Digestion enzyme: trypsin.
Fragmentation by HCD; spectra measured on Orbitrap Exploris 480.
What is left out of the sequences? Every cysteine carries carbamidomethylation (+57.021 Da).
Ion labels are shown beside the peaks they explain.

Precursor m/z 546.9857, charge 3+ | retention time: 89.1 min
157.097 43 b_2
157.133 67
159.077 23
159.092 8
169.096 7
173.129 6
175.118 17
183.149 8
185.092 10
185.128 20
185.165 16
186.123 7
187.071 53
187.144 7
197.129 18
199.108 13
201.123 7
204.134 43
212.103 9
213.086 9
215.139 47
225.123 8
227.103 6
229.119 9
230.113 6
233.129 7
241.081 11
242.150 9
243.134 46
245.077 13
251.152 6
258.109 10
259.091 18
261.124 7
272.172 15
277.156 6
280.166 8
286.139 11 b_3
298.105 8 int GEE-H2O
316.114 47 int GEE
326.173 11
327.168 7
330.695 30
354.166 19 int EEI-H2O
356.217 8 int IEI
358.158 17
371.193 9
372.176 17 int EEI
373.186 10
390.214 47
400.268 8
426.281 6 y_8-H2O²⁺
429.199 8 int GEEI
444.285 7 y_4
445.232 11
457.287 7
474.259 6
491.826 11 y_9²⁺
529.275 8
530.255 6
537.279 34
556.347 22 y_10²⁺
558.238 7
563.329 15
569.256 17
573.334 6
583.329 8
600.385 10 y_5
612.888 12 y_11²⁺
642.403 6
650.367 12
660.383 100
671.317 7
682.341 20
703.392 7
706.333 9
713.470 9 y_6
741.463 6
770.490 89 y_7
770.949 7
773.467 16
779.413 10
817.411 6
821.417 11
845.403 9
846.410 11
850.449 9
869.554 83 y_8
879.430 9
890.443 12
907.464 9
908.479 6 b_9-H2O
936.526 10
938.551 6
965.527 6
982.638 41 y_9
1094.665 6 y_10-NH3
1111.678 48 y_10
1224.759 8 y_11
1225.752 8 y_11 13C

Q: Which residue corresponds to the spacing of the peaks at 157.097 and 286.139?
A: Observed difference: 129.042. Matching residue: glutamate (E). Residue mass: 129.043.

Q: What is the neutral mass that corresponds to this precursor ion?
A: 1637.935 Da. Working: subtract the proton mass 1.00728 from the m/z, then multiply by 3.

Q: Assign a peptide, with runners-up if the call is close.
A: VGEEIEIVGIRPTVK (99%)
Likely interfering peptide: QTLEDLYLPYKPR, charge 3, m/z 545.96; its peaks: 175.118 y_1, 230.113 b_2, 272.172 y_2, 400.268 y_3, 563.329 y_4, 660.383 y_5, 773.467 y_6, 936.526 y_7